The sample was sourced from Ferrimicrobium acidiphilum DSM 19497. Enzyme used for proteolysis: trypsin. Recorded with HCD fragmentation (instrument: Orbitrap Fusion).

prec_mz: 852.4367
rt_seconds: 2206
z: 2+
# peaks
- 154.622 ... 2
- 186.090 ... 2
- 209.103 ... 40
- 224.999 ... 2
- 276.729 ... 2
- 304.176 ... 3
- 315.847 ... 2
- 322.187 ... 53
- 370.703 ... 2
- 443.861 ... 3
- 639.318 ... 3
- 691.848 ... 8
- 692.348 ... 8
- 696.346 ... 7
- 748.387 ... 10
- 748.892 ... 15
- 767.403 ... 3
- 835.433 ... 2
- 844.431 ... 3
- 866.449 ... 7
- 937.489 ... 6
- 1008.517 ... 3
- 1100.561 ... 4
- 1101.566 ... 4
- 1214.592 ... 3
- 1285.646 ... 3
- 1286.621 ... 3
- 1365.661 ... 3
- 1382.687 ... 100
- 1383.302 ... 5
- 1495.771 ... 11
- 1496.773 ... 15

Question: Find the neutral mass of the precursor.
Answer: That works out to 1702.859 Da: (m/z − 1.00728) × 2.

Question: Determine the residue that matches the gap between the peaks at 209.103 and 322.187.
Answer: gap=113.084; residue=leucine or isoleucine (L/I); residue mass=113.084

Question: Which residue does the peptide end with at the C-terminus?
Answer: The residue is arginine (R).

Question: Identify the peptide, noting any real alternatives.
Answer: AHLPANYAGIGPFGYR
Probability correct: 99%
Lower-ranked matches: n/a

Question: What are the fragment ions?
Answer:
639.318 → y5
696.346 → y6
866.449 → y8
937.489 → y9
1100.561 → y10
1214.592 → y11
1285.646 → y12
1382.687 → y13
691.848 → y13++
1495.771 → y14
748.387 → y14++
209.103 → b2
322.187 → b3
1008.517 → b10
1365.661 → y13-NH3
304.176 → b3-H2O
692.348 → y13++ iso1
748.892 → y14++ iso1
1101.566 → y10 iso1
1496.773 → y14 iso1